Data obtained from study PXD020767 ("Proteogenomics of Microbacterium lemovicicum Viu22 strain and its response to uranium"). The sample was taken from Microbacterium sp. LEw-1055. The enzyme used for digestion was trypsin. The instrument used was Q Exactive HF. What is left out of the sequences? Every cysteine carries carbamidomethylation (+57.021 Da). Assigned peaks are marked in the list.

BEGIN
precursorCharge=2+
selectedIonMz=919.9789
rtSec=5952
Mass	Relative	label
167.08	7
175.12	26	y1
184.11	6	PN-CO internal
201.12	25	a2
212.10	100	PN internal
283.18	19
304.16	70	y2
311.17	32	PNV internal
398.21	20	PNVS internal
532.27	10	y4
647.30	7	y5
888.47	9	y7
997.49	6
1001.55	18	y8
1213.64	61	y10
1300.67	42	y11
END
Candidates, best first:
1. DLPNVSPDLLKDLDER (99%)
PTMs: none | Monoisotopic mass: 1837.9422 Da | Precursor error: +0.6 ppm | Explained intensity: 93% | Backbone bonds with an ion: 8 of 15 | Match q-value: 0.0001 | Protein: DNA-directed RNA polymerase subunit beta (rpoB, A0A147F9M4) | Order taken from the database: D1-V5, P7-D8, L10-K11, L13-D14